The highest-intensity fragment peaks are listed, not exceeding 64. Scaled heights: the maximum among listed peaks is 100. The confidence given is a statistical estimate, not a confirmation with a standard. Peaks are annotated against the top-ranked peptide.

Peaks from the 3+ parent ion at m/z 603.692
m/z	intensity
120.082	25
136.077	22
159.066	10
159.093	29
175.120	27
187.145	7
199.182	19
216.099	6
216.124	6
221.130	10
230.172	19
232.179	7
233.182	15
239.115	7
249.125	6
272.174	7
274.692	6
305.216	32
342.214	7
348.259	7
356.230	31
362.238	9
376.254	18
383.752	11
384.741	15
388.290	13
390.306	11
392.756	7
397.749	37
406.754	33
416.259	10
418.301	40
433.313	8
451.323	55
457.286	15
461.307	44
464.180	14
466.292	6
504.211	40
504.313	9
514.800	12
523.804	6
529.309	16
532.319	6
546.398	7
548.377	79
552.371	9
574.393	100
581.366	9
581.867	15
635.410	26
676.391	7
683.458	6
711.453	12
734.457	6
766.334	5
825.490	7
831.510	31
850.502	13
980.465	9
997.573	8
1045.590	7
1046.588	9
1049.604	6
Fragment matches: y1+ +K[TMTpro] 451.323; y2+ +P 548.377; y2++ 274.692; y3+ +S 635.410; y5+ +SQ 850.502; y6+ +F 997.573; b1+ +[TMTpro]-G 362.238; b2+ +V 461.307; b3+ +L 574.393; b4+ +H 711.453; b4++ 356.230; b5++ +T 406.754; b7++ +FS 523.804; b5-H2O++ 397.749; b7-H2O++ 514.800; a2+ 433.313; a3+ 546.398; a4+ 683.458; int SQ 216.099; int TF-CO 221.130; int HT 239.115; int TF 249.125; imm F 120.082; whole tag 305.216
Best hit: [TMTpro]-GVLHTFSQSPK[TMTpro]
Estimated probability: 99%
Alternatives: nothing close
Modifications: a TMTpro tag on the N-terminus and a TMTpro tag on K11
Molecular formula: C70[13C]14H135N17[15N]4O22
Intensity explained: 52%
Cleavages seen: 10 of 10
Source protein: Transcriptional repressor p66 alpha (Gatad2a, Q8CHY6)
Residues: 537-547
Taxon: Mus musculus
Neutral mass: 1808.054 Da

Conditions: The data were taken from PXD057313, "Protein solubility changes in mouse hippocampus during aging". Derived from Mus musculus. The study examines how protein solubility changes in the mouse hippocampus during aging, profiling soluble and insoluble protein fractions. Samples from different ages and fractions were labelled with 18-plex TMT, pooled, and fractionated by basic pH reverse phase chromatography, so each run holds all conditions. The proteins underwent trypsin digestion. Acquired on Orbitrap Exploris 480 with HCD.